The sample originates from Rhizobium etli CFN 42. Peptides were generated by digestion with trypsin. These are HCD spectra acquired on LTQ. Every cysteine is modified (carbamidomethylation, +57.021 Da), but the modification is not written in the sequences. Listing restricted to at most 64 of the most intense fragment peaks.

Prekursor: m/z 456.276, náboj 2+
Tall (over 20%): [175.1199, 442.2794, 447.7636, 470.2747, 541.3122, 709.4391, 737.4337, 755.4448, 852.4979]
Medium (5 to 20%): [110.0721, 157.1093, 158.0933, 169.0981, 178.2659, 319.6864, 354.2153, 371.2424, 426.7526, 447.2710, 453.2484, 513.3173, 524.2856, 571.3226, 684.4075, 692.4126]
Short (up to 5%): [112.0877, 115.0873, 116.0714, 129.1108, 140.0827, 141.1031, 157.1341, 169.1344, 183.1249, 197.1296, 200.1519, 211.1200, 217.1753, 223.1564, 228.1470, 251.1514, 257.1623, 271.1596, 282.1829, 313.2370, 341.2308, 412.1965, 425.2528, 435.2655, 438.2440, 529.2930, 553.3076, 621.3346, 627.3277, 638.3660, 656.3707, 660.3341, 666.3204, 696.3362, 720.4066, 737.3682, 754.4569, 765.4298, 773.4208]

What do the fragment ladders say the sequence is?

A precursor at m/z 456.276 with charge 2+ means a neutral mass of 910.537 Da.

y ladder from the C-terminus, baseline water + proton = 19.018:
y1 175.1199: +156.1021 = R
y3 371.2424: +196.1225 = possibly P + V (order not shown)
y4 442.2794: +71.0370 = A
y5 571.3226: +129.0432 = E
y6 684.4075: +113.0849 = L/I
y7 755.4448: +71.0373 = A
From the final y ion to the whole peptide (MH+): 156.10 = R

Reading the b ions from the N-terminus, with a proton (1.007) as the start:
b2 228.1470: +227.1397 = possibly A + R, or L/I + N, or Q + V (order not shown)
b3 341.2308: +113.0838 = L/I
b4 470.2747: +129.0439 = E
b5 541.3122: +71.0375 = A
b6 638.3660: +97.0538 = P
b7 737.4337: +99.0677 = V
From the final b ion to the whole peptide (MH+ minus water): 156.10 = R

Peptide matched to the spectrum: RAIEAPVR, computed mass 910.535 Da. Caveat: nothing in these steps tells L from I.

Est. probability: 99%
Peak identities: 175.1199 (y1) | 371.2424 (y3) | 442.2794 (y4) | 571.3226 (y5) | 684.4075 (y6) | 755.4448 (y7) | 228.1470 (b2) | 341.2308 (b3) | 470.2747 (b4) | 541.3122 (b5) | 271.1596 (b5(2+)) | 638.3660 (b6) | 319.6864 (b6(2+)) | 737.4337 (b7) | 157.1093 (y1-H2O) | 158.0933 (y1-NH3) | 257.1623 (y2-NH3) | 354.2153 (y3-NH3) | 425.2528 (y4-NH3) | 553.3076 (y5-H2O) | 211.1200 (b2-NH3) | 453.2484 (b4-NH3) | 524.2856 (b5-NH3) | 621.3346 (b6-NH3) | 720.4066 (b7-NH3) | 200.1519 (a2) | 313.2370 (a3) | 513.3173 (a5) | 709.4391 (a7) | 447.2710 (prec-H2O(2+)) | 447.7636 (prec-NH3(2+)) | 141.1031 (int. AP-CO) | 169.0981 (int. AP) | 169.1344 (int. PV-CO) | 197.1296 (int. PV) | 112.0877 (immonium R-NH3)